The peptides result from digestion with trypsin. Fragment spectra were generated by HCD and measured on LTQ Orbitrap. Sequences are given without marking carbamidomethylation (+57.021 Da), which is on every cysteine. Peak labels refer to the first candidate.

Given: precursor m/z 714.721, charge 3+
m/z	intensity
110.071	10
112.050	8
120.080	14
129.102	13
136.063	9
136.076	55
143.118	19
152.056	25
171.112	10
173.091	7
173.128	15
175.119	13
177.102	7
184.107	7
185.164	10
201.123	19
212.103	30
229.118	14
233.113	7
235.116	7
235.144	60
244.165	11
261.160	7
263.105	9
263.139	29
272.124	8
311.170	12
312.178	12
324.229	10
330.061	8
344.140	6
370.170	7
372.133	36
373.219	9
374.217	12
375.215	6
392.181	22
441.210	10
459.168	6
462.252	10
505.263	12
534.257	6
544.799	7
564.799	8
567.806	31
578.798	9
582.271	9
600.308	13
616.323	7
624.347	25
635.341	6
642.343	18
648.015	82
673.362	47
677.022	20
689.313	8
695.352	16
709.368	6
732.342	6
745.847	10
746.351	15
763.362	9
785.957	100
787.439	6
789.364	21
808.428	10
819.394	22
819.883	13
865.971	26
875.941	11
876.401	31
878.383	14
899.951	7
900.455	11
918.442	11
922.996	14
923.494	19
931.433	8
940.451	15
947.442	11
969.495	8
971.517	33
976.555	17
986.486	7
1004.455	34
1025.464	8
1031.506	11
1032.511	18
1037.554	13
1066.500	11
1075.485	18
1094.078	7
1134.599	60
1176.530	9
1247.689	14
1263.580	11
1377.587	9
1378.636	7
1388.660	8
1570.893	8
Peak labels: 175.119 [y1]; 374.217 [y3]; 673.362 [y6]; 923.494 [y8]; 462.252 [y8^2+]; 1037.554 [y9]; 1134.599 [y10]; 567.806 [y10^2+]; 1247.689 [y11]; 624.347 [y11^2+]; 1570.893 [y14]; 785.957 [y14^2+]; 865.971 [y15^2+]; 922.996 [y16^2+]; 971.517 [y17^2+]; 648.015 [y17^3+]; 677.022 [y18^3+]; 201.123 [b2]; 173.128 [a2]; 324.229 [internal PLI]; 372.133 [internal PNC]; 459.168 [internal SPNC]; 582.271 [internal PNCPL]; 695.352 [internal PNCPLI]; 110.071 [Imm-H]
Ranked matches:
1. ISPNCPLILPNHIALDQAR, 99%
PTMs: only the fixed ones; Formula: C94H156N28O27S; Calculated mass: 2141.1415 Da; Matched intensity: 40%; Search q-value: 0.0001; Precursor neutral mass: 2141.141 Da
Probably co-isolated: YVELFLNSTAGASGGAYEHR [z=3] - 263.139 [b2]; 312.178 [y2]; 392.181 [b3]; 505.263 [b4]; 732.342 [y6]; 789.364 [y7]; 1004.455 [y10]; 1075.485 [y11]; 1176.530 [y12]